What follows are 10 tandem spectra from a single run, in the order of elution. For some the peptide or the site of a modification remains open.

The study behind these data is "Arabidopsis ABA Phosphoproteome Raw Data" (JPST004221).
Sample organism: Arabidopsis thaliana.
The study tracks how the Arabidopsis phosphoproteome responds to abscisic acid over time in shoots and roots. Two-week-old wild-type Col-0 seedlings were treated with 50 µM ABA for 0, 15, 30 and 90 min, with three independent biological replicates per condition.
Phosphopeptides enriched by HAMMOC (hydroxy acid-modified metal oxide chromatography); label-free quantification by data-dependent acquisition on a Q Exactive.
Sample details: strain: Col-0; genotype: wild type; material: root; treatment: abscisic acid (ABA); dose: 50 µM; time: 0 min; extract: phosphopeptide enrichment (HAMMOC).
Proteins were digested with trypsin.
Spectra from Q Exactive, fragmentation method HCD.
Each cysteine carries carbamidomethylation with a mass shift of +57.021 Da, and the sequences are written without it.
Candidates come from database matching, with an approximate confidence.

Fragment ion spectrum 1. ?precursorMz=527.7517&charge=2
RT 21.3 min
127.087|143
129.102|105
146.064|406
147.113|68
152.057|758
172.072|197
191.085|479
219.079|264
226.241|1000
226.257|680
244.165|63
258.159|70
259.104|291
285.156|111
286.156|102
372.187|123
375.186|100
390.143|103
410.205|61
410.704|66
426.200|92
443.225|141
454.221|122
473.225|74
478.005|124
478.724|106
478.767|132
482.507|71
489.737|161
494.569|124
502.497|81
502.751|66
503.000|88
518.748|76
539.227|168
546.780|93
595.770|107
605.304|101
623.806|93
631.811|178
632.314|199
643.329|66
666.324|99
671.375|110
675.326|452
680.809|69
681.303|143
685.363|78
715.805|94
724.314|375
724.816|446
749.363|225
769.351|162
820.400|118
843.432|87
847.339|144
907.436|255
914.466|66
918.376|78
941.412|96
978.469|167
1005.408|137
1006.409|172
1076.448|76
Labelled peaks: y1 +K at 147.113, y2 +P at 244.165, y6 at 769.351, b2 +VW at 286.156, y1-H2O at 129.102, y6-H3PO4 at 671.375, a2 at 258.159, p-H3PO4^2+ at 478.767, p-H2O^2+ at 518.748
First choice: VWTEKS(ph)PK (0.85)
Modified residues: phosphorylation on S6 | Backbone bonds with an ion: 3 of 7 | Observed mass: 1053.489 Da | Residues the ladder does not order: V1-W2, T3-S6

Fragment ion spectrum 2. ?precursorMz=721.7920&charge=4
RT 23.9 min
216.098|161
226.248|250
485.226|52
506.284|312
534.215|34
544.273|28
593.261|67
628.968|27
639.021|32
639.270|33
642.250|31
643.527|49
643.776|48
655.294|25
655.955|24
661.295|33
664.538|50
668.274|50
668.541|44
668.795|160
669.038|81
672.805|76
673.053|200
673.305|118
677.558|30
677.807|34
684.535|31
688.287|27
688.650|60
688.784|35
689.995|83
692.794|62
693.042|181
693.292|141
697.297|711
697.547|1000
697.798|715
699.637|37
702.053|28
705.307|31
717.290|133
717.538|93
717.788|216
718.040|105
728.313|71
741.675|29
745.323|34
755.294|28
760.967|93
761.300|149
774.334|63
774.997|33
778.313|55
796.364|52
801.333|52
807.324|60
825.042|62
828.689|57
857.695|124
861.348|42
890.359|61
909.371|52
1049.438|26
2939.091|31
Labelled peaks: y4 at 506.284, y8^2+ at 534.215, y10^2+ +TD at 642.250, y22^3+ at 861.348, y23^3+ +S at 890.359, b2 +NT at 216.098, b15^2+ at 801.333, b17^2+ +TD at 909.371, y8-H3PO4^2+ at 485.226, y10-H3PO4^2+ at 593.261, p-H3PO4^4+ at 697.297, p-H2O^4+ at 717.290, p-NH3^4+ at 717.538, p-H3PO4^4+ isotope at 697.547, p-H3PO4^4+ 2nd isotope at 697.798, p-NH3^4+ isotope at 717.788, p-NH3^4+ 2nd isotope at 718.040
First choice: NTSYSHDGANGREPDTDS(ph)RAS(ph)PPHR (0.60)
Observed mass: 2883.139 Da

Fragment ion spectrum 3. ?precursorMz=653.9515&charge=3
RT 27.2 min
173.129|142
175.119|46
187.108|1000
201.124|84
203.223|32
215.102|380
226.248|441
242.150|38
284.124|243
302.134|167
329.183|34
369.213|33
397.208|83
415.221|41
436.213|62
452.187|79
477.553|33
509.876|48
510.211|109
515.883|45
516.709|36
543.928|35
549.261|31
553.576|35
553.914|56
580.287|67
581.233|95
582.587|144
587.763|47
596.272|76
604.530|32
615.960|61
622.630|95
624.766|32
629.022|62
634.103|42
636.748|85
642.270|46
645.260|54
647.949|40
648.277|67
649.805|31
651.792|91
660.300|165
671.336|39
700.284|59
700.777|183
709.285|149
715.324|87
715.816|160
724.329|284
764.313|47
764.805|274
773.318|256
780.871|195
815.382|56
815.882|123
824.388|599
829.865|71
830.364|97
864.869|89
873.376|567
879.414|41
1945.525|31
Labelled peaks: y1 +R at 175.119, y4 +SSS at 436.213, y8^2+ at 452.187, y9^2+ +E at 516.709, y10^2+ +E at 581.233, y11^2+ +Q at 645.260, y12^2+ +Q at 709.285, y13^2+ +Q at 773.318, y14^2+ +L at 829.865, y14^3+ at 553.576, y15^2+ +S at 873.376, y15^3+ at 582.587, b2 +DV at 215.102, b3 +S at 302.134, b4 +L at 415.221, b6 +QQ at 671.336, y11-H3PO4^2+ at 596.272, y11-NH3^2+ at 636.748, y12-H3PO4^2+ at 660.300, y12-H2O^2+ at 700.284, y12-NH3^2+ at 700.777, y13-H3PO4^2+ at 724.329, y13-H2O^2+ at 764.313, y13-NH3^2+ at 764.805, y14-H3PO4^2+ at 780.871, y15-H3PO4^2+ at 824.388, y15-NH3^2+ at 864.869, b3-H2O at 284.124, b4-H2O at 397.208, a2 at 187.108, p-H2O^3+ at 647.949, p-NH3^3+ at 648.277, SL-CO internal at 173.129, SL internal at 201.124, LQ internal at 242.150, SLQ internal at 329.183, y14^3+ isotope at 553.914, y14^2+ isotope at 830.364
First choice: DVSLQQQEEGRSS(ph)SSSR (0.50); DVSLQQQEEGRS(ph)SSSSR (0.40)
The site of the modification is ambiguous.
Observed mass: 1958.833 Da

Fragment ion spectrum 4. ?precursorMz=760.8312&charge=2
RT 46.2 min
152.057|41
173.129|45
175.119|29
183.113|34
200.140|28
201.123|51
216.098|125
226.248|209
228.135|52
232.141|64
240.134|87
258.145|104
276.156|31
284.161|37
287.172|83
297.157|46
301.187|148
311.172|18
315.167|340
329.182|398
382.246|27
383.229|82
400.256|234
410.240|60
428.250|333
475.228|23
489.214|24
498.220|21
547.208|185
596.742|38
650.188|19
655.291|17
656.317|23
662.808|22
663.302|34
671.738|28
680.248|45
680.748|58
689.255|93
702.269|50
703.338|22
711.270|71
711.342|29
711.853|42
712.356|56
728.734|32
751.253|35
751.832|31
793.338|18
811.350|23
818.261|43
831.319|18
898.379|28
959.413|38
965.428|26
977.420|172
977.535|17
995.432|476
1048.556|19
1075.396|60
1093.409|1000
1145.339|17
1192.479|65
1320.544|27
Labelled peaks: y2 +EK at 276.156, y5 +TYD at 655.291, y9 at 1093.409, y9^2+ at 547.208, y10 +V at 1192.479, y10^2+ at 596.742, y12 +GA at 1320.544, b2 +LS at 201.123, b3 +G at 258.145, b4 +A at 329.182, b5 +V at 428.250, y7-H3PO4 at 811.350, y8-H3PO4 at 898.379, y9-H3PO4 at 995.432, y9-H2O at 1075.396, y9-H3PO4^2+ at 498.220, b2-H2O at 183.113, b3-H2O at 240.134, b4-H2O at 311.172, b5-H2O at 410.240, a2 at 173.129, a4 at 301.187, a5 at 400.256, p-H2O^2+ at 751.832, SGA internal at 216.098, GAV internal at 228.135, VPS internal at 284.161, SGAV internal at 315.167
First choice: LSGAVPSS(ph)STYDEK (0.40); LSGAVPSSS(ph)TYDEK (0.40); LSGAVPS(ph)SSTYDEK (0.10); LSGAVPSSST(ph)YDEK (0.05)
The site of the modification is ambiguous.
Observed mass: 1519.648 Da

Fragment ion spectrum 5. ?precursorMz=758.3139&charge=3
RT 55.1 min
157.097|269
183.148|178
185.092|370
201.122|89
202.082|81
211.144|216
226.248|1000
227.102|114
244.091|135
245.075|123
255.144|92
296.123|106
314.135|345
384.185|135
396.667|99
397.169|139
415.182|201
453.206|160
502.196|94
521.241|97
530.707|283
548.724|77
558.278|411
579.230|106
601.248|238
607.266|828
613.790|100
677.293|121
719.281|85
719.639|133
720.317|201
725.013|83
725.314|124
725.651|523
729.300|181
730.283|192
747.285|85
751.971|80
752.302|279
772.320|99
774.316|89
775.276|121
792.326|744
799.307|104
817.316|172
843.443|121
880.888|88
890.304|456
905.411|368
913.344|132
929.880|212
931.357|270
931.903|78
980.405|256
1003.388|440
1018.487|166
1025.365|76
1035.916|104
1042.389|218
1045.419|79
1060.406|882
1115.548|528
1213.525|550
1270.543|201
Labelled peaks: y2 +HV at 255.144, y3 +E at 384.185, y4 +H at 521.241, y6 +SS(ph) at 775.276, y7 +D at 890.304, y8 +I at 1003.388, y8^2+ at 502.196, y10 +PL at 1213.525, y10^2+ at 607.266, y13^2+ +SNE at 772.320, y16^2+ +GEE at 929.880, y17^2+ +T at 980.405, y19^3+ +PE at 729.300, b2 +SP at 185.092, b3 +E at 314.135, b4 +T at 415.182, b6 +GE at 601.248, b7 +E at 730.283, b8 +S at 817.316, b9 +N at 931.357, b10 +E at 1060.406, b12 +PL at 1270.543, y6-H3PO4 at 677.293, y7-H3PO4 at 792.326, y7-H3PO4^2+ at 396.667, y8-H3PO4 at 905.411, y8-H3PO4^2+ at 453.206, y9-H3PO4 at 1018.487, y10-H3PO4 at 1115.548, y10-H3PO4^2+ at 558.278, y16-H3PO4^2+ at 880.888, y18-H2O^2+ at 1035.916, b3-H2O at 296.123, b4-H2O at 397.169, b8-H2O at 799.307, b9-H2O at 913.344, b10-H2O at 1042.389, a2 at 157.097, p-H3PO4^3+ at 725.651, p-H2O^3+ at 752.302, PL-CO internal at 183.148, SN internal at 202.082, PL internal at 211.144, PE internal at 227.102, NE internal at 244.091
First choice: SPETGEESNEPLIDSS(ph)HEHV (0.50); SPETGEESNEPLIDS(ph)SHEHV (0.45)
The site of the modification is ambiguous.
Observed mass: 2271.920 Da

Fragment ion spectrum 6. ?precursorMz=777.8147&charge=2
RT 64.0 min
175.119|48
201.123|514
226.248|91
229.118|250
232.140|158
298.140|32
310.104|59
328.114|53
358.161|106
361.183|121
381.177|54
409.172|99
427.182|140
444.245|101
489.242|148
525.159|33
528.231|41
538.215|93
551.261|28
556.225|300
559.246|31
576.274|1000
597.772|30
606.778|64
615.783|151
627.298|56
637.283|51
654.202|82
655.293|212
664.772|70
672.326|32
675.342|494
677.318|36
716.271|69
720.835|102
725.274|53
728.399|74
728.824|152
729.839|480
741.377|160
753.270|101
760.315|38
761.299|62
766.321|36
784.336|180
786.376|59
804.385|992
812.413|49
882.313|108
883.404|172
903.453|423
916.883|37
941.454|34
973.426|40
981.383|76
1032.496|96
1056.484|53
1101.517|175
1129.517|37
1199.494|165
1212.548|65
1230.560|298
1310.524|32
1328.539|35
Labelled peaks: y4 at 444.245, y7 +PAE at 741.377, y8 +A at 812.413, y9 +E at 941.454, y10 +D at 1056.484, y2-NH3 at 201.123, y6-NH3 at 627.298, b6-H3PO4 at 716.271, b12-H3PO4 at 1310.524, p-H3PO4^2+ at 728.824
First choice: MT(ph)WDEAPAEPEAK (0.90)
Modified residues: phosphorylation on T2 | Backbone bonds with an ion: 5 of 12 | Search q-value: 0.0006 | Observed mass: 1553.615 Da | Residues the ladder does not order: M1-W3, P7-E9, P10-K13

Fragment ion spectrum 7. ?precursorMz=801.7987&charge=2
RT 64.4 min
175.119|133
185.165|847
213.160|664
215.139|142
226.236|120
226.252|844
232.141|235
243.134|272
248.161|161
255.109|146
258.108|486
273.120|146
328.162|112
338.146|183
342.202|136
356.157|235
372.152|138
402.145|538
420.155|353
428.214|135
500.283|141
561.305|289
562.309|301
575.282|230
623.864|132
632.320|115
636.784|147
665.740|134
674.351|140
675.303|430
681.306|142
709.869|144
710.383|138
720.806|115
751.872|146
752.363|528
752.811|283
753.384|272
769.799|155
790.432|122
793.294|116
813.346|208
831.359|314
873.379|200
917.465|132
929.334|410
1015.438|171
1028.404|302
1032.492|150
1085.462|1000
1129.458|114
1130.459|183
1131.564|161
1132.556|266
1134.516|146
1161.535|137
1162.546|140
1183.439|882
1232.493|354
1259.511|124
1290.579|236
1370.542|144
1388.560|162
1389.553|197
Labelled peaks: y2 +TK at 248.161, y9 at 1183.439, y10^2+ +M(ox) at 665.740, b4 at 273.120, b5 +M(ox) at 420.155, y7-H3PO4 at 873.379, y9-H3PO4 at 1085.462, y10-H3PO4 at 1232.493, b4-H2O at 255.109, b5-CH4SO at 356.157, b5-H2O at 402.145, p-H3PO4^2+ at 752.811, p-CH4SO^2+ at 769.799
First choice: GGGTM(ox)PDYS(ph)MDFTK (0.80); GGGTM(ox)PDYSMDFT(ph)K (0.10)
The site of the modification is ambiguous.
Observed mass: 1601.583 Da

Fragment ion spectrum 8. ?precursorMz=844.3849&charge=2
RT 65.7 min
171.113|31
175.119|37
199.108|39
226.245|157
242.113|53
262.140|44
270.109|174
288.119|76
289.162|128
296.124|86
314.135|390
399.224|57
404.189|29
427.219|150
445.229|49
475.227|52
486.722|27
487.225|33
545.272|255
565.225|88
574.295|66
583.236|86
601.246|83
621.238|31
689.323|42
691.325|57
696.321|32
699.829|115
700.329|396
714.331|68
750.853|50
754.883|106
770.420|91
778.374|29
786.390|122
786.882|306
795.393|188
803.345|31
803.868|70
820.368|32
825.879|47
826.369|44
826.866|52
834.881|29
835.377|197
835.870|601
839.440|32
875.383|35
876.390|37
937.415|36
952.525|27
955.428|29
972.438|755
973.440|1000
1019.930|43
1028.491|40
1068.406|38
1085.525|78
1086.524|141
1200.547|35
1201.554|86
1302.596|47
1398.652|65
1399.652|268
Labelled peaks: y2 +DK at 262.140, y4 +PW at 545.272, y6 +PK at 770.420, y7 +S(ph) at 937.415, y7-H3PO4 at 839.440, y8-H3PO4 at 952.525, b5-NH3 at 621.238, b7-H3PO4 at 820.368, p-H3PO4^2+ at 795.393, p-H2O^2+ at 835.377, p-NH3^2+ at 835.870
First choice: QSFM(ox)QLS(ph)PKPWDK (0.90)
Modified residues: oxidation on M4 and phosphorylation on S7 | Backbone bonds with an ion: 4 of 12 | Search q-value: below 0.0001 | Observed mass: 1686.755 Da | Residues the ladder does not order: Q1-L6, P8-K9, P10-W11, D12-K13

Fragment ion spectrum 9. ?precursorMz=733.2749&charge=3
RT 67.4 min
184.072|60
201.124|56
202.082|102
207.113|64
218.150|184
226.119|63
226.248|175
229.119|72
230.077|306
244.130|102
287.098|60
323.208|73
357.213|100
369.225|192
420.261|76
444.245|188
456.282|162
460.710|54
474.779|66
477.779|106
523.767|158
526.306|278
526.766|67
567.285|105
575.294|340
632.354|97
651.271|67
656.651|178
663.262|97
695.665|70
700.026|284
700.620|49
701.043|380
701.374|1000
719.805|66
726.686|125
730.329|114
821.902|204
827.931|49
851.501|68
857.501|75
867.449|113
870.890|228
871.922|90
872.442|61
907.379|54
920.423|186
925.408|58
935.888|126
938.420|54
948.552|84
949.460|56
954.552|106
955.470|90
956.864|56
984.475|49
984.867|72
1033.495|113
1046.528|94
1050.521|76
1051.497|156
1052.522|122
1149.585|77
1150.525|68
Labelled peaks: y17^2+ at 984.867, b2 +ND at 230.077, b3 +G at 287.098, y12-H3PO4^2+ at 663.262, y13-H3PO4^2+ at 719.805, y16-H3PO4^2+ at 907.379, y17-H3PO4^2+ at 935.888, a2 at 202.082, p-H3PO4^3+ at 700.620
First choice: NDGPDYIADNDSS(ph)GS(ph)FHVK (0.20); NDGPDYIADNDS(ph)SGS(ph)FHVK (0.20); NDGPDYIADNDS(ph)S(ph)GSFHVK (0.15)
The site of the modification is ambiguous.
Observed mass: 2196.803 Da

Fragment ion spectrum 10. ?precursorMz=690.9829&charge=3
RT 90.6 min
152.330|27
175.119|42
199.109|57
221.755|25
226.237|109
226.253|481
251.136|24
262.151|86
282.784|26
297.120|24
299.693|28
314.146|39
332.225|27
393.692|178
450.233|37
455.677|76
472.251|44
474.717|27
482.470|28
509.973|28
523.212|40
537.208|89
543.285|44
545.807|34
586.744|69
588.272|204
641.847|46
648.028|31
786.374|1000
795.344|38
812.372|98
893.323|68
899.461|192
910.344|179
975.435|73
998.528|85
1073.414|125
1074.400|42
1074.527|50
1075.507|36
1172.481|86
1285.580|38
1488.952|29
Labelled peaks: y1 +R at 175.119, y2 +S at 262.151, y5 +PND at 588.272, y7 +PT at 786.374, y7^2+ at 393.692, y8 +L at 899.461, y8^2+ at 450.233, y9 +V at 998.528, b3 +QAN at 314.146, b8 at 910.344, b9 +Y at 1073.414, b10 +V at 1172.481, b3-NH3 at 297.120, b8-H3PO4 at 812.372, b8-NH3 at 893.323, b9-H3PO4 at 975.435, PT internal at 199.109
First choice: QANPS(ph)FNAYVLPTPNDSR (0.90)
Modified residues: phosphorylation on S5 | Backbone bonds with an ion: 8 of 17 | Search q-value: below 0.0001 | Observed mass: 2069.927 Da | Residues the ladder does not order: Q1-N3, P4-A8, P12-T13, P14-D16